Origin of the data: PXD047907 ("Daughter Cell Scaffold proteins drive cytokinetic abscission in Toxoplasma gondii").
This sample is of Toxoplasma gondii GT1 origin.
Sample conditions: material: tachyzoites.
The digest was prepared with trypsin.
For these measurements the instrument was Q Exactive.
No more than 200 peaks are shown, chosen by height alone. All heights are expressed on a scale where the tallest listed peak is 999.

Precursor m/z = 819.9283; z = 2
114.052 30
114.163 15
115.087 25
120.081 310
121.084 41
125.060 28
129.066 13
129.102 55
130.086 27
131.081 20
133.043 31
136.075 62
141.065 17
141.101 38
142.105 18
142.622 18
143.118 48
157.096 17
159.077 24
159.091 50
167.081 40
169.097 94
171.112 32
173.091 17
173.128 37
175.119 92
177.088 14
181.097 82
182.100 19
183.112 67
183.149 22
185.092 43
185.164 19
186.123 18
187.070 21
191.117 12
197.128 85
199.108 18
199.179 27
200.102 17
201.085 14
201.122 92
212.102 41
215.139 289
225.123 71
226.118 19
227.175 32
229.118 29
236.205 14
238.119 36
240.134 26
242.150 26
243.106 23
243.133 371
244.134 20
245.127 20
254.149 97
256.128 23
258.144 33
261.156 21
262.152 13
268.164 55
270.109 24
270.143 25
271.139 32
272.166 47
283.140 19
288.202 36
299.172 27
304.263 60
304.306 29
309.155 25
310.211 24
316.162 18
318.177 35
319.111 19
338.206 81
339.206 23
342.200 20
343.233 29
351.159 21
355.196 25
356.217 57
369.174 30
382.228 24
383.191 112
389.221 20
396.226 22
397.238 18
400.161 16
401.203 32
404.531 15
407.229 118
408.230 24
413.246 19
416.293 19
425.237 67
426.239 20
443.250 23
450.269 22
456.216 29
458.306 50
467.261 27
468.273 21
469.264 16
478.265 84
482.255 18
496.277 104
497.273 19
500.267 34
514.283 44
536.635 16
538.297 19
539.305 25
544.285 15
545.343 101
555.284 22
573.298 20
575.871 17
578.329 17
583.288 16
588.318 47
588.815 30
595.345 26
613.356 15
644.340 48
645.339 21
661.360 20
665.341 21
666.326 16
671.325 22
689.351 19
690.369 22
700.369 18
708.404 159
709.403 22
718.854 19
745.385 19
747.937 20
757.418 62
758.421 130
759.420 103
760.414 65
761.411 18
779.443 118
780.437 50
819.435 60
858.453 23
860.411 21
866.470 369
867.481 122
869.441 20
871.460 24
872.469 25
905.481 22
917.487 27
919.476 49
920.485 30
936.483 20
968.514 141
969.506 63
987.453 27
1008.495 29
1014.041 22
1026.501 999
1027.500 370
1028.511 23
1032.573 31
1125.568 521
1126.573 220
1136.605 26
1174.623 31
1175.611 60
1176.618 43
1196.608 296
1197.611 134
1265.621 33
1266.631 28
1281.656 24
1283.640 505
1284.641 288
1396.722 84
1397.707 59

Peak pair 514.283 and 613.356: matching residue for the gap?
The residue matching the gap of 99.073 is valine (V), residue mass 99.068.

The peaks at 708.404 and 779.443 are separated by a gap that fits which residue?
Taking the difference yields 71.039, in agreement with alanine (A), residue mass 71.037.

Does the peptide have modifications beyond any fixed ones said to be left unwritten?
Yes. What should be reported: carbamidomethylation on C7.

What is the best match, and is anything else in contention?
ELLSAVC[+57.0215]SAYSGLLR (confidence 99%)

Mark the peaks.
- y1, 175.119
- y2, 288.202
- y4, 458.306
- y5, 545.343
- y6, 708.404
- y7, 779.443
- y8, 866.470
- y9, 1026.501
- y10, 1125.568
- y11, 1196.608
- y12, 1283.640
- y13, 1396.722
- b2, 243.133
- b3, 356.217
- b4, 443.250
- b5, 514.283
- b6, 613.356
- b8, 860.411
- y9-H2O, 1008.495
- y12-H2O, 1265.621
- b2-H2O, 225.123
- b3-H2O, 338.206
- b4-H2O, 425.237
- b5-H2O, 496.277
- b6-H2O, 595.345
- a2, 215.139
- internal SA-CO, 131.081
- internal SA-H2O, 141.065
- internal AV-CO, 143.118
- internal SA, 159.077
- internal AV, 171.112
- internal LS-CO, 173.128
- internal LS-H2O, 183.112
- internal LL-CO, 199.179
- internal LS, 201.122
- internal LL, 227.175
- internal SAV-H2O, 240.134
- internal SAV, 258.144
- C(cam) immonium, 133.043
- Y immonium, 136.075
- b2 M+1, 244.134
- b3-H2O M+1, 339.206
- b4-H2O M+1, 426.239
- y6 M+1, 709.403
- y8 M+1, 867.481
- y9 M+1, 1027.500
- y9 M+2, 1028.511
- y10 M+1, 1126.573
- y11 M+1, 1197.611
- y12-H2O M+1, 1266.631
- y12 M+1, 1284.641

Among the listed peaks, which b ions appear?
b2, b3, b4, b5, b6 and b8.